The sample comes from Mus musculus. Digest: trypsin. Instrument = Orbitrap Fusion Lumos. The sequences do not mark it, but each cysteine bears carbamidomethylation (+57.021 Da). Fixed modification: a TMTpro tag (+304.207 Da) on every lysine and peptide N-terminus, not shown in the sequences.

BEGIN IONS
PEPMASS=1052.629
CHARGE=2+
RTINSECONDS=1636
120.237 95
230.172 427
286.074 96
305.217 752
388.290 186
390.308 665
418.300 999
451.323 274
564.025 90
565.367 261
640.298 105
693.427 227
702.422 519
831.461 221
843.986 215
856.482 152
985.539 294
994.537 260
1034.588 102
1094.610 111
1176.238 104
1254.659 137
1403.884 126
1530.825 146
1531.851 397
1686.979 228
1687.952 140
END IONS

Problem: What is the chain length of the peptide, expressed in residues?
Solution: Length: 9 residues.

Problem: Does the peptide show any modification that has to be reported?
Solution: The answer is no.

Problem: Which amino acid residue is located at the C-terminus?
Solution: Lysine, K.

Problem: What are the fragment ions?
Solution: {"305.217": "cleaved tag", "390.308": "a1", "418.300": "b1", "451.323": "y1", "565.367": "y2", "693.427": "int PYK", "702.422": "y3", "831.461": "y4", "843.986": "y8(2+)", "985.539": "int PYKYE", "994.537": "y5", "1686.979": "y8"}

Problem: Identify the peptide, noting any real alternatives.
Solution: IPYKYEHNK
Est. probability: 99%

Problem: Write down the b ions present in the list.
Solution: b1.